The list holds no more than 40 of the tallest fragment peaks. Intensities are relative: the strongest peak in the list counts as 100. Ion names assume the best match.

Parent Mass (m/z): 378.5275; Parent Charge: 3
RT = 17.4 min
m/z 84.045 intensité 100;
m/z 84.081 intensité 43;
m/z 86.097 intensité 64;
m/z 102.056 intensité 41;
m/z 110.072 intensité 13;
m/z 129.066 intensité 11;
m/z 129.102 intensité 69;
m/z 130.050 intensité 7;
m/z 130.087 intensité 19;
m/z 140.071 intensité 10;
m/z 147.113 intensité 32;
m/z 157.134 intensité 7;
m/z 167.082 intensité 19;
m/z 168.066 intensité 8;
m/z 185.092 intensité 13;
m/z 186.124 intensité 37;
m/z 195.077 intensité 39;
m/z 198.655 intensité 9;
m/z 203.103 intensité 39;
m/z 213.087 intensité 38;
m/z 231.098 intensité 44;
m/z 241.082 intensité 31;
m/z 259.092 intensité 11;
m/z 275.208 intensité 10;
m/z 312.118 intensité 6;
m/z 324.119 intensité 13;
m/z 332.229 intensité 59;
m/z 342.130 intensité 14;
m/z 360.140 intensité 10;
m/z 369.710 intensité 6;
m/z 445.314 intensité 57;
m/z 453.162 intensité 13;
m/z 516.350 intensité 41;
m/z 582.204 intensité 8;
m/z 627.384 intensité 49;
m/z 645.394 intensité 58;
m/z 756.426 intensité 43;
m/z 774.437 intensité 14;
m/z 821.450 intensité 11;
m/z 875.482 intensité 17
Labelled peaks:
147.113 y_1 +K
275.208 y_2 +K
332.229 y_3 +G
445.314 y_4 +L
516.350 y_5 +A
645.394 y_6 +E
774.437 y_7 +E
875.482 y_8 +T
259.092 b_2 +EE
360.140 b_3 +T
129.102 y_1-H2O
130.087 y_1-NH3
627.384 y_6-H2O
756.426 y_7-H2O
241.082 b_2-H2O
342.130 b_3-H2O
102.056 a_1
231.098 a_2
186.124 internal-GK
84.045 E-H2O immonium
84.081 K-NH3 immonium
86.097 L/I immonium
Possible identities:
  EETEEALGKK - 99%
Elemental formula: C47H80N12O20
Theoretical neutral mass: 1132.5612 Da
Bond coverage: 8 of 9
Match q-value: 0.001
Neutral mass: 1132.561 Da
Peptide ends: one end was not made by the enzyme

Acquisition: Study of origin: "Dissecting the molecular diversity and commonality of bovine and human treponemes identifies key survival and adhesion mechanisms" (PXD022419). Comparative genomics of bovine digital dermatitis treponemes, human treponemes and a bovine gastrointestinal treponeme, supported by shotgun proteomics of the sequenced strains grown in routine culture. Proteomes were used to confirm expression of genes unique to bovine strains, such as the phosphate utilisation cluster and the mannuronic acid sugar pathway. The sample: organism: Treponema phagedenis; material: cell pellet. Cleaved with trypsin. Data acquired on Q Exactive.